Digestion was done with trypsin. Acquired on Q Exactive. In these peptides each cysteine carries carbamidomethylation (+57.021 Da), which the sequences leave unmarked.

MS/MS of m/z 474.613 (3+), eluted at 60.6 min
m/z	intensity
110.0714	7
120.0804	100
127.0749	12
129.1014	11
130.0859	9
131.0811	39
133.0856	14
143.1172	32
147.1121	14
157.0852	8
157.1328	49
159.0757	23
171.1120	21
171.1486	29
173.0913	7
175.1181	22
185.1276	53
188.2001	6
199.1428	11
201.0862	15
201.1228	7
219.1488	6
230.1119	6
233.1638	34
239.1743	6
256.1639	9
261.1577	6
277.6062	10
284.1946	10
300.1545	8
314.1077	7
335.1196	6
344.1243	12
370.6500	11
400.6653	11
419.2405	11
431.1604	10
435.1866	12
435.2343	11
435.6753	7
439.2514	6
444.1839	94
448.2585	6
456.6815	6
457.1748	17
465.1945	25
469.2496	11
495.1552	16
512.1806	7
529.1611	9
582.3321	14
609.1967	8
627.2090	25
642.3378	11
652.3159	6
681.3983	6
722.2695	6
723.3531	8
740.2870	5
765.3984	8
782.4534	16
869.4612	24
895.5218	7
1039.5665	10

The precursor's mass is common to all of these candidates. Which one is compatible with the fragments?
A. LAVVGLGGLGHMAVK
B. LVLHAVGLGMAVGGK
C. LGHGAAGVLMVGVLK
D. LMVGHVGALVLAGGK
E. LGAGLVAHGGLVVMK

A.

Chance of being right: 99%
Interpreted peaks: 110.07 -> Imm-H, 129.10 -> y1-H2O, 130.09 -> y1-NH3, 147.11 -> y1, 157.13 -> a2, 185.13 -> b2, 284.19 -> b3, 435.23 -> y9²⁺, 448.26 -> y4, 642.34 -> y6, 869.46 -> y9, 1039.57 -> y11
Probably mixed in: SAAEVALTVLHAGGK/3 at m/z 475.27, with 159.08 -> b2, 230.11 -> b3, 469.25 -> y5, 582.33 -> y6, 681.40 -> y7, 782.45 -> y8